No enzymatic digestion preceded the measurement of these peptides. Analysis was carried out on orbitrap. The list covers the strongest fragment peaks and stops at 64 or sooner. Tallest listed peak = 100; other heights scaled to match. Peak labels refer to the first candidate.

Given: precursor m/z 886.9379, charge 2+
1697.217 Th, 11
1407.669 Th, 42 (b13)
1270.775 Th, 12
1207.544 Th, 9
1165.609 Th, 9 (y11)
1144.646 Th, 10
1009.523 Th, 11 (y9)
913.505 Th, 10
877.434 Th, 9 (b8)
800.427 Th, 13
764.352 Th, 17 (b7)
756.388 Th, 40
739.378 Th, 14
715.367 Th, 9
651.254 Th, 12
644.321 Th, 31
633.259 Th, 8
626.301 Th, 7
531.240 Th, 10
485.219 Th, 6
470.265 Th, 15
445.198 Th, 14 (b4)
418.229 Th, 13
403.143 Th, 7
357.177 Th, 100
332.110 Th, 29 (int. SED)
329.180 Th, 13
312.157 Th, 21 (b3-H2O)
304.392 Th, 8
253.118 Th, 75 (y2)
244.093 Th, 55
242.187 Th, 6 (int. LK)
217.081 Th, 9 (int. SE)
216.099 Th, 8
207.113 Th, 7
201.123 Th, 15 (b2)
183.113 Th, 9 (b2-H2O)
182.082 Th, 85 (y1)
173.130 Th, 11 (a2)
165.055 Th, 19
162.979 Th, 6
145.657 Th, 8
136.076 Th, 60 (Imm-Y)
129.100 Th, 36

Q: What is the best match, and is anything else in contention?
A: LSEDYGVLKTDEGIAY (almost certain, 99%)

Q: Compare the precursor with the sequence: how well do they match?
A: The mass error is +5.4 ppm, as the calculated m/z is 886.9331.